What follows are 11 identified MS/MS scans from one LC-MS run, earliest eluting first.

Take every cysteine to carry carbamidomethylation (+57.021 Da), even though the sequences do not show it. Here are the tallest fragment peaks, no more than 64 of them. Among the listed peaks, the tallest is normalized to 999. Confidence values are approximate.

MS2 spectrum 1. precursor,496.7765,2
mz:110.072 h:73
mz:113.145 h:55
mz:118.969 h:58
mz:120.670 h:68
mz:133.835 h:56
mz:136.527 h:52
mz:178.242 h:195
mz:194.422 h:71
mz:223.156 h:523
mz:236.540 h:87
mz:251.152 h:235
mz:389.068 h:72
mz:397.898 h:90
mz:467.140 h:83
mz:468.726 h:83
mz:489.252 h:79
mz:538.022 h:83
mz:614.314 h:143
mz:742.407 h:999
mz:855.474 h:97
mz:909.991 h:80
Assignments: 110.072 Imm-H, 223.156 a2, 251.152 b2, 489.252 y4, 742.407 y6, 855.474 y7
Ranking:
  HIPRPNMK, probability 90%
Elemental formula: C43H73N15O10S
Bonds covered: 3 of 7

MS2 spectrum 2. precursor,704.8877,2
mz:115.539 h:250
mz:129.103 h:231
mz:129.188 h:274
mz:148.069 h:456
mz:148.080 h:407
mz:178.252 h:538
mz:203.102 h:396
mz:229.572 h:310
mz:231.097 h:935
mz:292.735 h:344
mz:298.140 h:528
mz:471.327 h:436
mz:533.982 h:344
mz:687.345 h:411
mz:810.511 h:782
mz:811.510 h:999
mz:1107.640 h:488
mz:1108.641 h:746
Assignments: 129.103 y1-H2O, 203.102 a2, 231.097 b2, 298.140 int EAP, 471.327 y4, 810.511 y7, 1107.640 y10
Ranking:
  TEAPAEPLEPVKK, probability 90%
Elemental formula: C63H105N15O21
Bonds covered: 4 of 12

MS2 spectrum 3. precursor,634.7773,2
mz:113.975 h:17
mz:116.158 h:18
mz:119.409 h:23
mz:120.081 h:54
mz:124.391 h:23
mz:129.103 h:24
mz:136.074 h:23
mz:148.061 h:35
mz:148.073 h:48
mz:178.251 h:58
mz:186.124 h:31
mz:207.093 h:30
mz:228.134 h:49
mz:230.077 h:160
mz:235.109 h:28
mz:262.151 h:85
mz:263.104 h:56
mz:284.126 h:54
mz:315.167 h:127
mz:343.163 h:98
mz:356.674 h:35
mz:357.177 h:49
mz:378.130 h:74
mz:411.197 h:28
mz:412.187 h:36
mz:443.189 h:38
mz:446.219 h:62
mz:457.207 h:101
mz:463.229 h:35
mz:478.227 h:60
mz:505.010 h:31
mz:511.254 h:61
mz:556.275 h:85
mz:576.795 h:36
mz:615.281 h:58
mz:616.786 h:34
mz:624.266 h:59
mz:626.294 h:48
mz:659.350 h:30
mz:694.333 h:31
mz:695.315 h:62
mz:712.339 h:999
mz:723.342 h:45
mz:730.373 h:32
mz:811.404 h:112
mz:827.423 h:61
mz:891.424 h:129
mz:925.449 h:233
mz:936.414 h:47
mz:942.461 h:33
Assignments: 120.081 Imm-F, 129.103 y1-H2O, 235.109 a2, 263.104 b2, 378.130 b3, 446.219 y8 2+, 624.266 y5, 723.342 y6, 730.373 y7-CH4SO, 827.423 y8-CH4SO, 891.424 y8, 942.461 y9-CH4SO
Ranking:
  FDDPAVQSDM[Oxidation]K, probability 90%
Elemental formula: C53H81N13O21S
Bonds covered: 4 of 10

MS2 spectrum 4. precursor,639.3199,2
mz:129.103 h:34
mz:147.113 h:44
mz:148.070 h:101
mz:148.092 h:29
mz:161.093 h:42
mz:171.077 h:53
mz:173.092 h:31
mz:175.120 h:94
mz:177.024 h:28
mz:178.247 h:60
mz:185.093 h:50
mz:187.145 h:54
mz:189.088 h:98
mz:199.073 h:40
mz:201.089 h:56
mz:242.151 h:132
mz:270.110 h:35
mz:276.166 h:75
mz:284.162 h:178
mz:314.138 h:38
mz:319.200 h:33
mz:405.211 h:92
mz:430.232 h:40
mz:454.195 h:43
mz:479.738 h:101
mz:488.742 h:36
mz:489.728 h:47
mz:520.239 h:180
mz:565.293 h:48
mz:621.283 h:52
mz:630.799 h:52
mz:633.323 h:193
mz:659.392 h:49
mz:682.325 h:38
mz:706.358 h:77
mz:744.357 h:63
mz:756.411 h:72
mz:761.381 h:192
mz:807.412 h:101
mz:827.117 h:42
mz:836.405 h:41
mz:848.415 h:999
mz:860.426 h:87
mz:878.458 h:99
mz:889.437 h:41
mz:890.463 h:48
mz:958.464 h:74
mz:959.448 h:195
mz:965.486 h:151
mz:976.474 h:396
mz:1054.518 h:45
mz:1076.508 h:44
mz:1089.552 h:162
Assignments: 161.093 a2, 171.077 b2-H2O, 175.120 y1, 189.088 b2, 242.151 int LQ, 276.166 y2, 284.162 b3-H2O, 405.211 y3, 430.232 b4, 479.738 y8-H2O 2+, 488.742 y8 2+, 520.239 y4, 633.323 y5, 744.357 y6-NH3, 761.381 y6, 848.415 y7, 958.464 y8-H2O, 959.448 y8-NH3, 976.474 y8, 1089.552 y9
Ranking:
  STLQSQLDETR, probability 99%
Elemental formula: C51H88N16O22
Bonds covered: 9 of 10

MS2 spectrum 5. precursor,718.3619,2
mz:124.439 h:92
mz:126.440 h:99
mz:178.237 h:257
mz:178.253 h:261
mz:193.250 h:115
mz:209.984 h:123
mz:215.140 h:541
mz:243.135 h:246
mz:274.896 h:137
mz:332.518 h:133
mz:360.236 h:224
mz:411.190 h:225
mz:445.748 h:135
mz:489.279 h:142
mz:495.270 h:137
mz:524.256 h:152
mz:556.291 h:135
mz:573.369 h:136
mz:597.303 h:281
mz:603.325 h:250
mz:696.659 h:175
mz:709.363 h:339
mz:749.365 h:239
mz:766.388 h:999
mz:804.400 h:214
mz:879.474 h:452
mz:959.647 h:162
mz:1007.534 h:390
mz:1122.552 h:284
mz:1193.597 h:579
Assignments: 215.140 a2, 243.135 b2, 360.236 y3, 411.190 b4-H2O, 489.279 y4, 495.270 y8-H2O 2+, 597.303 y10 2+, 603.325 y5, 709.363 prec-H2O 2+, 749.365 y6-NH3, 766.388 y6, 879.474 y7, 1007.534 y8, 1122.552 y9, 1193.597 y10
Ranking:
  ELADQIYNEGRK, probability 99%
Elemental formula: C61H98N18O22
Bonds covered: 8 of 11

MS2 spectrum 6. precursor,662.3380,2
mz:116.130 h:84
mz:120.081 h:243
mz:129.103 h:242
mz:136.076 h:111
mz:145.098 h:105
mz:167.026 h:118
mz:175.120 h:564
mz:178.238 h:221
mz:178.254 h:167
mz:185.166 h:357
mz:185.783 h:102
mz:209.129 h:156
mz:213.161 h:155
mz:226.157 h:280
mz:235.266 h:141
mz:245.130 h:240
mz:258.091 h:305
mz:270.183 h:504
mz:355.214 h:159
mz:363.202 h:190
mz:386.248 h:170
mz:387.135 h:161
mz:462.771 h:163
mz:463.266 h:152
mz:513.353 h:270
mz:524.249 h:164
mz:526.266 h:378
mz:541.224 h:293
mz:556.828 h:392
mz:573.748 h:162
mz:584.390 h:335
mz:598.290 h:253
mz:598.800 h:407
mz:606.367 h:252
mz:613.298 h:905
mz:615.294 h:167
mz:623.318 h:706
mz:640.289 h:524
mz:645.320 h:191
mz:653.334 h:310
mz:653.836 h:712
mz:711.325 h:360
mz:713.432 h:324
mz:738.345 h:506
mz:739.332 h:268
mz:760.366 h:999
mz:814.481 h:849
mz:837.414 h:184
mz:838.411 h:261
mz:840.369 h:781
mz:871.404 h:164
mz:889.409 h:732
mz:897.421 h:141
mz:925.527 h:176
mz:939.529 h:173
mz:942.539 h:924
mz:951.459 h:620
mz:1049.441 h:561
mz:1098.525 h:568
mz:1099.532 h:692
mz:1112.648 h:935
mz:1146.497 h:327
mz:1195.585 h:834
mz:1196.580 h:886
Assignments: 120.081 Imm-F, 136.076 Imm-Y, 175.120 y1, 209.129 b2-NH3, 226.157 b2, 355.214 b3-H2O, 524.249 y4, 598.290 y10 2+, 623.318 y5, 653.334 prec-H2O 2+, 738.345 y6, 837.414 y7, 951.459 y8, 1098.525 y9, 1099.532 y9 M+1, 1195.585 y10, 1196.580 y10 M+1
Ranking:
  KPFNVDVGYER, probability 99%
Elemental formula: C60H90N16O18
Bonds covered: 8 of 10
Another precursor seems to contribute: TACAHVAEPCEFSYSTR (3+, m/z 662.62): 363.202 y3, 526.266 y4, 541.224 b5, 613.298 y5, 640.289 b6, 711.325 b7, 760.366 y6, 840.369 b8, 889.409 y7, 1049.441 y8, 1146.497 y9

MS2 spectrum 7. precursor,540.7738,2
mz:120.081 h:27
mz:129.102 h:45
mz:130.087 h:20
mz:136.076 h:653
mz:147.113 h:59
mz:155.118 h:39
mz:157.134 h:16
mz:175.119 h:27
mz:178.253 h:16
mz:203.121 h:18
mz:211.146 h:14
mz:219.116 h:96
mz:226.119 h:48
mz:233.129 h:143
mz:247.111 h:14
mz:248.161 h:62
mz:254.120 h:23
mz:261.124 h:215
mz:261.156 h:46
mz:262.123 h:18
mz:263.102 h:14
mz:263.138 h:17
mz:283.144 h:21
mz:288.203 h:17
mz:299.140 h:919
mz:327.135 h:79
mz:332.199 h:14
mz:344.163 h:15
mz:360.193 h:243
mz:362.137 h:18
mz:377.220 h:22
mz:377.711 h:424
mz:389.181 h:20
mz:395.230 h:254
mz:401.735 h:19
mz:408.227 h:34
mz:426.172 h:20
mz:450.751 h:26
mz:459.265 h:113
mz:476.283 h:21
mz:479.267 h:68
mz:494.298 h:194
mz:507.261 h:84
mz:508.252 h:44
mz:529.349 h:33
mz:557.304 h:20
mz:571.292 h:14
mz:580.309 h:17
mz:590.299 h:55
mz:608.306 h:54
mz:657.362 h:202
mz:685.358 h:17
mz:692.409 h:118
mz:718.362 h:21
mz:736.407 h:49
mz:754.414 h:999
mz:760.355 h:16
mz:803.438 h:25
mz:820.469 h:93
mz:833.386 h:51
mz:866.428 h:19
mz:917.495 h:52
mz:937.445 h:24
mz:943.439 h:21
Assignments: 120.081 Imm-F, 129.102 y1-H2O, 130.087 y1-NH3, 136.076 Imm-Y, 147.113 y1, 233.129 int YP-CO, 248.161 y2, 261.124 int YP, 263.138 int YV, 299.140 a2, 327.135 b2, 360.193 int PYV, 377.220 y3-H2O, 377.711 y6 2+, 395.230 y3, 476.283 y4-H2O, 494.298 y4, 507.261 int PYVF, 608.306 int PYVFT, 657.362 y5, 736.407 y6-H2O, 754.414 y6, 833.386 b6
Ranking:
  YYPYVFTK, probability 99%
Elemental formula: C56H73N9O13
Bonds covered: 6 of 7

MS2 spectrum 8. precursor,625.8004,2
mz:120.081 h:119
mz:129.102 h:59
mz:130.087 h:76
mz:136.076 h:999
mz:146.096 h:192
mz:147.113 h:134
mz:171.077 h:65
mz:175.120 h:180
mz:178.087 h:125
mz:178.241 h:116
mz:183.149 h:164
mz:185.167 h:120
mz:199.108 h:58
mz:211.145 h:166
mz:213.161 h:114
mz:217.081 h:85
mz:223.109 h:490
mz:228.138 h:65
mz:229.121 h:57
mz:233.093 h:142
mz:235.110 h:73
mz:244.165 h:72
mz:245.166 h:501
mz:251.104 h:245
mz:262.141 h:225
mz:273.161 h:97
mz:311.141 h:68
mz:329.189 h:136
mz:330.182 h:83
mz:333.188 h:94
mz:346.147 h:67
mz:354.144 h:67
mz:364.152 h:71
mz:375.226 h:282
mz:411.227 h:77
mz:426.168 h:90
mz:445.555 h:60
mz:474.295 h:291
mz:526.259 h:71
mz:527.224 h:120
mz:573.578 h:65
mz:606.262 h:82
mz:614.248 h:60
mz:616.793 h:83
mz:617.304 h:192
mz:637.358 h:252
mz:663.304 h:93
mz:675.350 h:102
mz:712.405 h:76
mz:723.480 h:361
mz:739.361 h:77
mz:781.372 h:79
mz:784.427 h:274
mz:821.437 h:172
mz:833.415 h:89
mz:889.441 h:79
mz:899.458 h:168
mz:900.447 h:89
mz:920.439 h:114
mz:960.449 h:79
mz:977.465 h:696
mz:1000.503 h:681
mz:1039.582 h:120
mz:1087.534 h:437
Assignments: 120.081 Imm-F, 129.102 y1-H2O, 130.087 y1-NH3, 136.076 Imm-Y, 147.113 y1, 185.167 int VL-CO, 213.161 int VL, 217.081 int TD, 223.109 a2, 229.121 int LD, 233.093 b2-H2O, 251.104 b2, 262.141 y2, 311.141 int FY, 364.152 int TDF, 375.226 y3, 426.168 int DFY, 474.295 y4, 614.248 b5, 616.793 prec-H2O 2+, 637.358 y5, 784.427 y6, 899.458 y7, 1000.503 y8, 1087.534 y9
Ranking:
  YSTDFYVLDK, probability 99%
Elemental formula: C59H83N11O19
Bonds covered: 9 of 9

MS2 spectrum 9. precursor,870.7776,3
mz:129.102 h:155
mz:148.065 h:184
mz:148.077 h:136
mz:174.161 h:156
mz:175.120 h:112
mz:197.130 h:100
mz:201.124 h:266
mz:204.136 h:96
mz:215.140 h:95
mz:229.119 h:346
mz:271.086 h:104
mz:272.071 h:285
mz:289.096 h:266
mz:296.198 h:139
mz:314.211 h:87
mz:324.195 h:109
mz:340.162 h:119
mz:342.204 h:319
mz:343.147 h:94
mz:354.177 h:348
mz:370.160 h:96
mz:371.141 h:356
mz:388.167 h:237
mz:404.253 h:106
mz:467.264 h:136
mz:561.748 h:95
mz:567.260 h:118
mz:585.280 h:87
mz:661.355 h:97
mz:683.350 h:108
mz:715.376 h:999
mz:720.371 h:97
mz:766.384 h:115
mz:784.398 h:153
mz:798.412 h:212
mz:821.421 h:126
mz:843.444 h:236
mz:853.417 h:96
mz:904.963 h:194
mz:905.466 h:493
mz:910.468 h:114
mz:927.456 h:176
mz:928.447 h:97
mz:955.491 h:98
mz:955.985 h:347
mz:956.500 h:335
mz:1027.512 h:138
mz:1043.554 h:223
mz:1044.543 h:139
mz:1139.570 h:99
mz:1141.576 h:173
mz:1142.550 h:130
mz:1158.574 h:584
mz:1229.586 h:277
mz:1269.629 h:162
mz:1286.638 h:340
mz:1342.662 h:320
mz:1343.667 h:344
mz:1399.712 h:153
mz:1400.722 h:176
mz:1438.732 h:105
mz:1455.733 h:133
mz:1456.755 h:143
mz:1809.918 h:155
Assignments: 129.102 y1-H2O, 204.136 y2, 271.086 b2-H2O, 272.071 b2-NH3, 289.096 b2, 296.198 int VIT-H2O, 314.211 int VIT, 354.177 int PAGQ, 370.160 b3-H2O, 371.141 b3-NH3, 388.167 b3, 404.253 y4, 467.264 int PAGQI, 585.280 b5-NH3, 661.355 y6, 683.350 b6-H2O, 784.398 b7-H2O, 798.412 y7, 904.963 y17 2+, 955.491 y18 2+, 1142.550 y10, 1229.586 y11, 1342.662 y12, 1343.667 y12 M+1, 1438.732 y13-NH3, 1455.733 y13
Ranking:
  QCVITVTPAGQILSDTQHQESLGK, probability 99%
Elemental formula: C110H184N32O39S
Bonds covered: 12 of 23
Another precursor seems to contribute: EVILQDSLQPQSLDR (2+, m/z 870.96): 175.120 y1, 229.119 b2, 342.204 b3, 715.376 y6, 1043.554 y9, 1158.574 y10, 1286.638 y11

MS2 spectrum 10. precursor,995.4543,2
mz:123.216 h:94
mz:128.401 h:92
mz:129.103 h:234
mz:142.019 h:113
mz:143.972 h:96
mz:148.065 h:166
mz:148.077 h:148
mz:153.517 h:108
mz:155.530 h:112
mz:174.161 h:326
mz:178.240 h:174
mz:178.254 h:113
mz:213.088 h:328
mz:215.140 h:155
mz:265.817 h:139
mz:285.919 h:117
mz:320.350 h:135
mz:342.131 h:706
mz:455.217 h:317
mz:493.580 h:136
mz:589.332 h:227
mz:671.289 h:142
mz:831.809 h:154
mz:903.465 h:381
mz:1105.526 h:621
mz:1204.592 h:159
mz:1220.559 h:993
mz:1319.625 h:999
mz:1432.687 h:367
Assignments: 213.088 int PD, 215.140 int TL, 342.131 int PDE, 455.217 int PDEI, 589.332 y5, 671.289 b6, 903.465 y7, 1105.526 y9, 1220.559 y10, 1319.625 y11
Ranking:
  ESPDEIVDSDQWTLAER, probability 90%
Elemental formula: C84H128N22O34
Bonds covered: 5 of 16

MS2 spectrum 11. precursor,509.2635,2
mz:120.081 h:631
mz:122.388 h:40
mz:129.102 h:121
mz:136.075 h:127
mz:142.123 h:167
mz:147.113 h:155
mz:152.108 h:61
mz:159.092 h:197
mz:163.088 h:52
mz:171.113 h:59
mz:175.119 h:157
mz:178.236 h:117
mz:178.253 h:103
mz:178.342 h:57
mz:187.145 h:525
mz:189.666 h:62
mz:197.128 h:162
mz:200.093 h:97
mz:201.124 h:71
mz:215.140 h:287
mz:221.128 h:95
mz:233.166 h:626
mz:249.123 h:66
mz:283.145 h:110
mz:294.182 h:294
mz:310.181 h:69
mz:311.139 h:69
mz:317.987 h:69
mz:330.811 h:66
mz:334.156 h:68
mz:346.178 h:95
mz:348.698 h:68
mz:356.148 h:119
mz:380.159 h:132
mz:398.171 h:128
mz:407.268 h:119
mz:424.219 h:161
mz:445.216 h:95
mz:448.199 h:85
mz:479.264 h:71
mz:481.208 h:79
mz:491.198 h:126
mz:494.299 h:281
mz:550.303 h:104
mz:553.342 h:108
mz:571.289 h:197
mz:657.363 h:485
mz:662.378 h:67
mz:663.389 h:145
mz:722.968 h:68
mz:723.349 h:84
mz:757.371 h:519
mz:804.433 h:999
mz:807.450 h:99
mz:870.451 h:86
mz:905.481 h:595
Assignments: 120.081 Imm-F, 129.102 y1-H2O, 136.075 Imm-Y, 147.113 y1, 159.092 Imm-W, 233.166 a2, 310.181 y2, 424.219 y3, 448.199 int WFN, 571.289 y4, 757.371 y5, 870.451 y6
Ranking:
  FLWFNYK, probability 99%
Elemental formula: C54H68N10O10
Bonds covered: 6 of 6

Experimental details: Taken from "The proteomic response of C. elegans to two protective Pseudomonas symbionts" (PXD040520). Source species: Caenorhabditis elegans. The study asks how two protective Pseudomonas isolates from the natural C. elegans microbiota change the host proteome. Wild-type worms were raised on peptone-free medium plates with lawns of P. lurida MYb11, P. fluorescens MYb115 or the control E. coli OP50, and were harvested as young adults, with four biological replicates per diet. Conditions of this sample: material: whole body; genotype: wild type; treatment: Escherichia coli OP50 (control); time: 12 h post L4 (young adult); medium: peptone-free medium plates. The peptides come from proteins digested with trypsin. Instrument used: Orbitrap Fusion Lumos. Fragmentation used: HCD.